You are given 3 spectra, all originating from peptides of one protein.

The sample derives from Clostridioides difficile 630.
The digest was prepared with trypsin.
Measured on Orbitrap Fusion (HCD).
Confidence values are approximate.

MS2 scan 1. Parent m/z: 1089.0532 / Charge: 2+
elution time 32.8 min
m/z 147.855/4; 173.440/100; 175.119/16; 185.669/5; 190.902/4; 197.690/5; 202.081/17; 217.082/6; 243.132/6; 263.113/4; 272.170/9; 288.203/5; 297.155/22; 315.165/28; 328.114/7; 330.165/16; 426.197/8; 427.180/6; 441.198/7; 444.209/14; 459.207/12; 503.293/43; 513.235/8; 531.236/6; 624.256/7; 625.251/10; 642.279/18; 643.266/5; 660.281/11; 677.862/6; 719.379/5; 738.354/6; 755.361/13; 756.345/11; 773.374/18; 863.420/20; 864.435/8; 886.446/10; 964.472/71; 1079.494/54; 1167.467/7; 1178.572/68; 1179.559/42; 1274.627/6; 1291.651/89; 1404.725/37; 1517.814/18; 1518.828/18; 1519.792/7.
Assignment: NSIESELIIVDTGSTDNTIR
Confidence: very high
Fragment ions:
mz,ion
175.119,y1
288.203,y2
503.293,y4
719.379,y6
863.420,y8
964.472,y9
1079.494,y10
1178.572,y11
1291.651,y12
1404.725,y13
1517.814,y14
202.081,b2
315.165,b3
444.209,b4
531.236,b5
660.281,b6
773.374,b7
886.446,b8
1274.627,y12-NH3
297.155,b3-H2O
426.197,b4-H2O
427.180,b4-NH3
513.235,b5-H2O
642.279,b6-H2O
643.266,b6-NH3
755.361,b7-H2O
756.345,b7-NH3
217.082,internal ES
243.132,internal IE
330.165,internal SIE
459.207,internal IESE
1518.828,y14 isotope

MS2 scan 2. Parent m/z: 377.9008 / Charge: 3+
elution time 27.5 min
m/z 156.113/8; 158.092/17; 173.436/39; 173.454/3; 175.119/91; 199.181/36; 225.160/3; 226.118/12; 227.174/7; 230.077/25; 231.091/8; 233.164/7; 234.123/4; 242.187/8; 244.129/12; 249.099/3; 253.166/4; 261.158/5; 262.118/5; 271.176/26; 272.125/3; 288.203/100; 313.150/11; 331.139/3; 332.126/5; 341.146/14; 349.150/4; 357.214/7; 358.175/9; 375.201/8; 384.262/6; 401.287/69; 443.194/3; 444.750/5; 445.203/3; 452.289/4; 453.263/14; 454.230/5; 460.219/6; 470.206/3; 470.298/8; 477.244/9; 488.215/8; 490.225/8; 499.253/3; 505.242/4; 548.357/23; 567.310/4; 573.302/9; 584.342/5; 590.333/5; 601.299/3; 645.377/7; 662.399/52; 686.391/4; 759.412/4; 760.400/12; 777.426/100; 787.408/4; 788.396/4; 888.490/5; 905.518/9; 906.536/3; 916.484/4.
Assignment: LLKDNFIIR
Confidence: very high
Fragment ions:
mz,ion
175.119,y1
288.203,y2
401.287,y3
548.357,y4
662.399,y5
777.426,y6
905.518,y7
453.263,y7++
227.174,b2
470.298,b4
584.342,b5
158.092,y1-NH3
271.176,y2-NH3
384.262,y3-NH3
645.377,y5-NH3
759.412,y6-H2O
760.400,y6-NH3
888.490,y7-NH3
444.750,y7-NH3++
452.289,b4-H2O
567.310,b5-NH3
199.181,a2
230.077,internal DN
233.164,internal FI-CO
234.123,internal NF-CO
242.187,internal LK
244.129,internal KD
261.158,internal FI
262.118,internal NF
357.214,internal LKD
375.201,internal NFI
505.242,internal KDNF

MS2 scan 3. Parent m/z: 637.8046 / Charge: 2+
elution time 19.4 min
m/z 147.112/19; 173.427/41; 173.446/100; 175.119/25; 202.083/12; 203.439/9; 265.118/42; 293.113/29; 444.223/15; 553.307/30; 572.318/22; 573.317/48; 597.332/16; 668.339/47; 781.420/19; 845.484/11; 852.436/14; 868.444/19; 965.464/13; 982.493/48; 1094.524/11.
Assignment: YENSIDSYKR
Confidence: very high
Fragment ions:
mz,ion
175.119,y1
553.307,y4
668.339,y5
781.420,y6
868.444,y7
982.493,y8
293.113,b2
965.464,y8-NH3
265.118,a2
202.083,internal NS

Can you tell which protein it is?
Glycosyltransferase (CD630_02400, Q18CX6).

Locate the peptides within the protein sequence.
NSIESELIIVDTGSTDNTIR (28-47), YENSIDSYKR (286-295), LLKDNFIIR (630-638).

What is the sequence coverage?
Coverage = 39/713 residues = 5%.